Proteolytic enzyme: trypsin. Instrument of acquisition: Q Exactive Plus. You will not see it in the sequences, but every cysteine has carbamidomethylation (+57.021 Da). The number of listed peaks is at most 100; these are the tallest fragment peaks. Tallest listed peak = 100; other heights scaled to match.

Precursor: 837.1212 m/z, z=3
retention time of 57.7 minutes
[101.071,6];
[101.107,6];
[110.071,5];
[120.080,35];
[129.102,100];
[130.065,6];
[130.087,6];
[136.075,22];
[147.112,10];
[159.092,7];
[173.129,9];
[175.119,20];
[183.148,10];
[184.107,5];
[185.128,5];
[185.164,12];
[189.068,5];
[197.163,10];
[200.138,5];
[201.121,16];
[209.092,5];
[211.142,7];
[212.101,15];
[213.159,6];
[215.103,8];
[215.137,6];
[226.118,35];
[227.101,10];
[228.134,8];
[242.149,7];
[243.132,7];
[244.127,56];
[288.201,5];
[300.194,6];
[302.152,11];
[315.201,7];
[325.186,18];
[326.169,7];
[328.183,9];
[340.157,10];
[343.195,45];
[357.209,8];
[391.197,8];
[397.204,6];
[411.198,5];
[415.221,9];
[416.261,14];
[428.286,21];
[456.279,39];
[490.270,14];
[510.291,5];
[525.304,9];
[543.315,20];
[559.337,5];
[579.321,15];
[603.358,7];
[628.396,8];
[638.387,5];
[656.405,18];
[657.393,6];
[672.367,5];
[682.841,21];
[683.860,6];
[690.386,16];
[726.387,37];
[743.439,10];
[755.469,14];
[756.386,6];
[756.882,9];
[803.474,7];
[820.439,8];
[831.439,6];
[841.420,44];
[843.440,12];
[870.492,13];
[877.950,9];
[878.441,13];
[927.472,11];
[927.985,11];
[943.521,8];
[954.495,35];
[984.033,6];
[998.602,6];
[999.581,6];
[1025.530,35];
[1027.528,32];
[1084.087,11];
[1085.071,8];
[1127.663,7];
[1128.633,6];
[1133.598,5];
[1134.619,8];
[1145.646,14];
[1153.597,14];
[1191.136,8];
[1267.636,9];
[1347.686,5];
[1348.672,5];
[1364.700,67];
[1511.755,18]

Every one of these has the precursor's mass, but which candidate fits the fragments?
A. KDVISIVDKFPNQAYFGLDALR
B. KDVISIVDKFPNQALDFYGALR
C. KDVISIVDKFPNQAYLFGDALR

Answer: B, KDVISIVDKFPNQALDFYGALR. Compare the matched b and y ions: 27 for A, 31 for B and 27 for C.

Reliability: 0.99
Assigned peaks: 101.071 is imm Q; 101.107 is a1; 120.080 is imm F; 136.075 is imm Y; 173.129 is int. IS-CO; 175.119 is y1; 184.107 is int. PN-CO; 185.128 is int. AL; 185.164 is int. VI-CO; 201.121 is int. IS; 212.101 is int. PN; 213.159 is int. VI; 215.103 is int. DV; 226.118 is b2-H2O; 227.101 is b2-NH3; 242.149 is int. GAL; 244.127 is b2; 288.201 is y2; 300.194 is int. VIS; 315.201 is a3; 325.186 is b3-H2O; 326.169 is b3-NH3; 343.195 is b3; 391.197 is int. DKF; 411.198 is int. PNQA; 415.221 is int. DVIS; 416.261 is y4; 428.286 is a4; 456.279 is b4; 525.304 is b5-H2O; 543.315 is b5; 579.321 is y5; 638.387 is b6-H2O; 656.405 is b6; 682.841 is y12(2+); 726.387 is y6; 755.469 is b7; 756.386 is y13(2+); 756.882 is y13(2+) iso1; 820.439 is y14(2+); 831.439 is p-NH3(3+); 841.420 is y7; 870.492 is b8; 877.950 is y15(2+); 927.472 is y16(2+); 954.495 is y8; 984.033 is y17(2+); 998.602 is b9; 1025.530 is y9; 1027.528 is y18(2+); 1084.087 is y19(2+); 1127.663 is b10-H2O; 1128.633 is b10-NH3; 1133.598 is y20(2+); 1145.646 is b10; 1153.597 is y10; 1191.136 is y21(2+); 1267.636 is y11; 1347.686 is y12-NH3; 1364.700 is y12; 1511.755 is y13